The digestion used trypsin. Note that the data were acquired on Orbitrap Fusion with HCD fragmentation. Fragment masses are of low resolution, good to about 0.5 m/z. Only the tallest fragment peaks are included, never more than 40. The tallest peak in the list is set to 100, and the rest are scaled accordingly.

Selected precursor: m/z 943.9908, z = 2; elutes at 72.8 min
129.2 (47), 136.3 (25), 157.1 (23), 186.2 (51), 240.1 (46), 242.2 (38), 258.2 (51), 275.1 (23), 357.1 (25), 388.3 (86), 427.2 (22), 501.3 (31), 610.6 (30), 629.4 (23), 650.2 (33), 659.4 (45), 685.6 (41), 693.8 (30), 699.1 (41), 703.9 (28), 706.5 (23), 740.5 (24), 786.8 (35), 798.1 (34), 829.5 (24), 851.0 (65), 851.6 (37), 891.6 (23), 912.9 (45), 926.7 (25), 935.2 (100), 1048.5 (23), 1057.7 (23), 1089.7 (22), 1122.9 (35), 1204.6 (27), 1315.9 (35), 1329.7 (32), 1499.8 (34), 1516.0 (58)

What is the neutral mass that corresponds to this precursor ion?
With 1.00728 as the proton mass, (m/z − 1.00728) × 2 = 1885.967 Da.

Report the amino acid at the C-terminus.
K, that is, lysine.

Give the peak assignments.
{"935.2": "precursor-18^2", "388.3": "y3", "851.0": "y16^2", "1516.0": "y14", "129.2": "y1-18", "659.4": "b7", "685.6": "y6", "1315.9": "b13", "1499.8": "b15", "1329.7": "y12", "501.3": "y4", "693.8": "b14^2", "275.1": "y2", "1089.7": "b11"}

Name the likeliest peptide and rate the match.
1) GEGKGETGEDEILALLQK: 99%

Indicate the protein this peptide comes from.
GatB/YqeY domain-containing protein (KEC54_03385, A0AAX3WGE6), residues 41 to 58 (other genes whose proteins hold it: 2).